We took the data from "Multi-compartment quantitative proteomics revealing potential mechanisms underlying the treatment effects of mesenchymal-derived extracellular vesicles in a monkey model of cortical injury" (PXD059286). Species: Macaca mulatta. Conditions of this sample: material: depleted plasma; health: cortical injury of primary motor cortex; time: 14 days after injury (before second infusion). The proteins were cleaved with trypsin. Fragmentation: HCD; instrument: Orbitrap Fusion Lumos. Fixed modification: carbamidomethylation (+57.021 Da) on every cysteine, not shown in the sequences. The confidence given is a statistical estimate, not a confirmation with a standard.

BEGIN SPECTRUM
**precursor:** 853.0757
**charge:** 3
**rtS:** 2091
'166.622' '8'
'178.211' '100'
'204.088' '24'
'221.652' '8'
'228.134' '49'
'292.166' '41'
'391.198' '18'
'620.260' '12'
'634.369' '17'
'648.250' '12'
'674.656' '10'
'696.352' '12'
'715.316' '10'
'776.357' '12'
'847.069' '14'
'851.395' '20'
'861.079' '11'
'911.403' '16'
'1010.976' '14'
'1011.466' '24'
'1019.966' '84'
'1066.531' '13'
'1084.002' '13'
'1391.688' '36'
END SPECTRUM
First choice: LNYKPEEEYPDLSKHNNHMAK
Probability correct: 0.90
Modifications: none
Monoisotopic mass: 2556.2067 Da
Bond coverage: 6 of 20
Species: Macaca mulatta
Neutral mass: 2556.205 Da
Residues the ladder does not order: L1-N2, P5-Y9, P10-L12, S13-K14, H15-K21
Peaks accounted for: {"y7": 851.395, "y9 +SK": 1066.531, "y12 +PDL": 1391.688, "y12^2": 696.352, "y17^2": 1019.966, "b2 +LN": 228.134, "b3 +Y": 391.198, "y17-H2O^2": 1010.976, "y17-NH3^2": 1011.466, "prec-H2O^3": 847.069, "int YK": 292.166, "int PEEEY": 648.250}